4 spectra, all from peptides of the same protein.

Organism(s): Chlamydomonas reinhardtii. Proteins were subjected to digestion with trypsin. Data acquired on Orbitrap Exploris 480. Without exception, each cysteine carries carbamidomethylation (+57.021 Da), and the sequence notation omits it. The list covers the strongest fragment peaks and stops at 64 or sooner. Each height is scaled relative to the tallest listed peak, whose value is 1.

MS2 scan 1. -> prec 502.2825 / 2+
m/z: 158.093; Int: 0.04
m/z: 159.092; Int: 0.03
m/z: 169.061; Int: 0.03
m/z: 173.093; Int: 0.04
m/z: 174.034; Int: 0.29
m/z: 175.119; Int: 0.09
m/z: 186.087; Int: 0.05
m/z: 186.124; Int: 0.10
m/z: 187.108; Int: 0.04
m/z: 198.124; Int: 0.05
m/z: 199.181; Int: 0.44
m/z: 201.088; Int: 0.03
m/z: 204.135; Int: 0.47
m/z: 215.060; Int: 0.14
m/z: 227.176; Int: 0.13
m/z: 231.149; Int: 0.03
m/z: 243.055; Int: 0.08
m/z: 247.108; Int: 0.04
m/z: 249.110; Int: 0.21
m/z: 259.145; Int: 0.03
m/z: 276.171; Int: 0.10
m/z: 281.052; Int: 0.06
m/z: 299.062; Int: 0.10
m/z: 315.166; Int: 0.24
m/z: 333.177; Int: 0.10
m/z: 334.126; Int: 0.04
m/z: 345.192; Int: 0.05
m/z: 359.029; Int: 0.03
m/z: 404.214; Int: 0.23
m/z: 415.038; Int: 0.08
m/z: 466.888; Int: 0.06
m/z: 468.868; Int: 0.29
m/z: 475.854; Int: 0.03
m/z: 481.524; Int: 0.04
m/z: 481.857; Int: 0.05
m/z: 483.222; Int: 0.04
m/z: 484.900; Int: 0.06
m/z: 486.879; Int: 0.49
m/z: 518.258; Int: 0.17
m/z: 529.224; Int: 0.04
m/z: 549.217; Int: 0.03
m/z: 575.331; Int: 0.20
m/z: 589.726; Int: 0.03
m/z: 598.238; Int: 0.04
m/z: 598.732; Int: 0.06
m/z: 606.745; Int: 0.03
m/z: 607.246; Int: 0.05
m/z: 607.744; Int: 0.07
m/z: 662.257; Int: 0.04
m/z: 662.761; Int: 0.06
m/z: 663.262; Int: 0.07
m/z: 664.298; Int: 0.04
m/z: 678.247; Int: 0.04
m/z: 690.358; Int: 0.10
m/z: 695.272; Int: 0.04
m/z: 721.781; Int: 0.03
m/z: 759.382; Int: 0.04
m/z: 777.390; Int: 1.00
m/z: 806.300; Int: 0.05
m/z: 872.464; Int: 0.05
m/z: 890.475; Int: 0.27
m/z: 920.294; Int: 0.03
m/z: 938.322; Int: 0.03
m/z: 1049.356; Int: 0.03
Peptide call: ILSDTWIR
Posterior probability: 0.99
Peaks accounted for:
158.093,y1-NH3
159.092,Imm-W
175.119,y1
199.181,a2
227.176,b2
575.331,y4
690.358,y5
759.382,y6-H2O
777.390,y6
872.464,y7-H2O
890.475,y7

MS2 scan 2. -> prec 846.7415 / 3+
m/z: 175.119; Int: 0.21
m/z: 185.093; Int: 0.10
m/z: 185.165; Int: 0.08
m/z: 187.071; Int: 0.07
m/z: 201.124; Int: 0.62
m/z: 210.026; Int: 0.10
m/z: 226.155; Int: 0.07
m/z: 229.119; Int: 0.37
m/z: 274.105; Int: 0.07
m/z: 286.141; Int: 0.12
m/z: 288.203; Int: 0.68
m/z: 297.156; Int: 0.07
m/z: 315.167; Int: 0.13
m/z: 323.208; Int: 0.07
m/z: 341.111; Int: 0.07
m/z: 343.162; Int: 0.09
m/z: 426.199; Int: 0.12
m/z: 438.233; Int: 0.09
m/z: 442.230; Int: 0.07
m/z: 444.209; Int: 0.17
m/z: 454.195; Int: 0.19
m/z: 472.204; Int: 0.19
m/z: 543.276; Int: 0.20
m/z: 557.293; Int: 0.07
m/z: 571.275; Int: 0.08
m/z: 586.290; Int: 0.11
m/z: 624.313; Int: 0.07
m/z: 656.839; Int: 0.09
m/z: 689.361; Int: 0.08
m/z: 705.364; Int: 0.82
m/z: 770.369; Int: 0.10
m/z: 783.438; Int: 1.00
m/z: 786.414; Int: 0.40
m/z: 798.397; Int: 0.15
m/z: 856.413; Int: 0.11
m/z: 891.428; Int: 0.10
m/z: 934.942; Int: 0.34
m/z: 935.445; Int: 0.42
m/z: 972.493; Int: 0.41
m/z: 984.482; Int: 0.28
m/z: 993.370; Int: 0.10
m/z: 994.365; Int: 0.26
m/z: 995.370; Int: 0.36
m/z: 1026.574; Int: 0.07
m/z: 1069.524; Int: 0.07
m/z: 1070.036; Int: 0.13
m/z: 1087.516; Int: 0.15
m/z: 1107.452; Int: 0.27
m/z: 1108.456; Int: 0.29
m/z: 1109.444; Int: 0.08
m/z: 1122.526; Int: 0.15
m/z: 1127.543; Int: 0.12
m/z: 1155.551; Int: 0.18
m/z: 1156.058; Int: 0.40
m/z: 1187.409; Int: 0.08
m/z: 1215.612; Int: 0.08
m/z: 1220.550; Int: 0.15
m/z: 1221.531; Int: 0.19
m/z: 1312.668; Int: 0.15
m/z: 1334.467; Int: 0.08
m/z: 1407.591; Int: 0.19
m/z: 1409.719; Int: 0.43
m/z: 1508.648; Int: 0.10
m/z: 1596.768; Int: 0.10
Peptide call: VEGDGLVSADGEPPKDWPTQGDIR
Posterior probability: 0.99
Peaks accounted for:
175.119,y1
187.071,internal-EG
201.124,a2
226.155,internal-PK
229.119,b2
274.105,internal-SAD
286.141,b3
288.203,y2
323.208,internal-PPK
343.162,internal-GDGL
438.233,internal-PPKD
543.276,a6
571.275,b6
624.313,internal-PPKDW
656.839,y11^2
689.361,y6
705.364,y12^2
786.414,y7
798.397,y14^2
891.428,y16^2
934.942,y17^2
935.445,y17^2 isotope
972.493,y8
984.482,y18^2
1069.524,y20^2
1087.516,y9
1155.551,y22^2
1156.058,y22^2 isotope
1215.612,y10
1312.668,y11
1409.719,y12

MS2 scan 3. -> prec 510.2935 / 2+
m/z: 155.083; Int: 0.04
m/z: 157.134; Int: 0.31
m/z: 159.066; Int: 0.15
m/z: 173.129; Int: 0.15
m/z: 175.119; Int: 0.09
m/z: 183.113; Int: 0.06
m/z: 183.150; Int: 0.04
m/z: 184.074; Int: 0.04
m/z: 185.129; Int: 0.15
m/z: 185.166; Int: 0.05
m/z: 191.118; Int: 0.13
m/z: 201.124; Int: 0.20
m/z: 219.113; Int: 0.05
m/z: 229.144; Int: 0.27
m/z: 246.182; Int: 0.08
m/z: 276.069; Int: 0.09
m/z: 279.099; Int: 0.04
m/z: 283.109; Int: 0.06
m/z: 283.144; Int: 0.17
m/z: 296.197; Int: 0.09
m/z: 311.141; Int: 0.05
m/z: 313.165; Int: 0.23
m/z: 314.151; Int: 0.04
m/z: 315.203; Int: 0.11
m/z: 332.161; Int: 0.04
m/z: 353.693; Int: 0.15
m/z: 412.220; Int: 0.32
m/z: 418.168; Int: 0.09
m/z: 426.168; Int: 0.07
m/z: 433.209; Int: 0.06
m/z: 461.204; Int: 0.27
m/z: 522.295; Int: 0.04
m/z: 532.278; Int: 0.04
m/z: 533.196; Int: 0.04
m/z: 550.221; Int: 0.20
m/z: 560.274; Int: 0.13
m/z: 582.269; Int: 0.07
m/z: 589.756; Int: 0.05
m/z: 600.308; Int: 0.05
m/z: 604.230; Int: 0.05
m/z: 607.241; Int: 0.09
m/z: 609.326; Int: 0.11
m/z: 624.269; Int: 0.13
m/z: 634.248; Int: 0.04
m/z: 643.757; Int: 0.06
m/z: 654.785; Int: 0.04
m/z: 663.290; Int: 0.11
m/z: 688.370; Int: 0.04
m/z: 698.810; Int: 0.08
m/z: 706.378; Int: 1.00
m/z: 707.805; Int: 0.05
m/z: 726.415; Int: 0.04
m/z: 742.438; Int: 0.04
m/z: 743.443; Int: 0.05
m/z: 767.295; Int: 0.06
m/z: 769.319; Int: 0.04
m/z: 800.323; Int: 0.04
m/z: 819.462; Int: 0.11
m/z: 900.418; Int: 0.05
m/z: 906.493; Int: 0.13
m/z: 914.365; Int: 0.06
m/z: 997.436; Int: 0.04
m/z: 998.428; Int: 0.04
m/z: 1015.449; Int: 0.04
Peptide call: LSIPSFEVK
Posterior probability: 0.99
Peaks accounted for:
173.129,a2
183.113,b2-H2O
201.124,b2
246.182,y2
296.197,b3-H2O
314.151,internal-PSF-H2O
332.161,internal-PSF
353.693,y6^2
461.204,internal-PSFE
522.295,y4
560.274,internal-PSFEV
609.326,y5
688.370,y6-H2O
706.378,y6
819.462,y7
906.493,y8

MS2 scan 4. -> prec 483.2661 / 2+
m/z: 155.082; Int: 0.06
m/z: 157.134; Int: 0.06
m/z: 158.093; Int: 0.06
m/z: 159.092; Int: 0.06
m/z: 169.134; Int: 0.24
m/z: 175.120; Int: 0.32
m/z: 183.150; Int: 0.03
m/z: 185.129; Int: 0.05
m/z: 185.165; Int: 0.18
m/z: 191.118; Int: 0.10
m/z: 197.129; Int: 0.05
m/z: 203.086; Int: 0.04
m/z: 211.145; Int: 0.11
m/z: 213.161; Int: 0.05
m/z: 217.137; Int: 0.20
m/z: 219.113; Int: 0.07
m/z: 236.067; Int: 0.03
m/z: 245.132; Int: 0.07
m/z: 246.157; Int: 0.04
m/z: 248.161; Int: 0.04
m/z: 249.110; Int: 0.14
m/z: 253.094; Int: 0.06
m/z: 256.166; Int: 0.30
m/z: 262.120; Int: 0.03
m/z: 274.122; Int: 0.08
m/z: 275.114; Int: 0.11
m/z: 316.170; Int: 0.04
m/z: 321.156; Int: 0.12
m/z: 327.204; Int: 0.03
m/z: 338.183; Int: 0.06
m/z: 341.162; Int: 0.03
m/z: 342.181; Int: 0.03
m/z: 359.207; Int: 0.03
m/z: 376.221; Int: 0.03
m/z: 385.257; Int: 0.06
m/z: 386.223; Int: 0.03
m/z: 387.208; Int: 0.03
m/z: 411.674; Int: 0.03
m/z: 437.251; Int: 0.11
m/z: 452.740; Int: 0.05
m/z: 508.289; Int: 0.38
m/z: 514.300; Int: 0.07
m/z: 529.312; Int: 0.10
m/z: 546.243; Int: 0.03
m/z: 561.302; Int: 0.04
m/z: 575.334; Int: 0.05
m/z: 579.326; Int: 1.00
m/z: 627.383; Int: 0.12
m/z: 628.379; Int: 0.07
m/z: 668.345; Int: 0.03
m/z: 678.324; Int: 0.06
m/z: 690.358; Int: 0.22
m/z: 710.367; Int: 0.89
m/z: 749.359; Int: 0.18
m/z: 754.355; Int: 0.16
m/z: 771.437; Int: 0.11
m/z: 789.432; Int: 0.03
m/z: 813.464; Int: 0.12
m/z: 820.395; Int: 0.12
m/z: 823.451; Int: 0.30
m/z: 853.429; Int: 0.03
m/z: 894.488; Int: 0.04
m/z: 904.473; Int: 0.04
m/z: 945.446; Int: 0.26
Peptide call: AALMAAVYR
Posterior probability: 0.99
Peaks accounted for:
157.134,internal-AL-CO
158.093,y1-NH3
175.120,y1
185.129,internal-AL
203.086,internal-MA
217.137,internal-LM-CO
245.132,internal-LM
256.166,b3
274.122,internal-MAA
316.170,internal-ALM
321.156,y2-NH3
338.183,y2
387.208,b4
437.251,y3
508.289,y4
579.326,y5
710.367,y6
823.451,y7
894.488,y8

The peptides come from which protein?
Putative ABC transporter (CrMRP2, Q50JT7).

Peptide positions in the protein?
AALMAAVYR (187-195), LSIPSFEVK (438-446), ILSDTWIR (801-808), VEGDGLVSADGEPPKDWPTQGDIR (1139-1162).

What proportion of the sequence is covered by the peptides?
50 of 1416 residues (4%).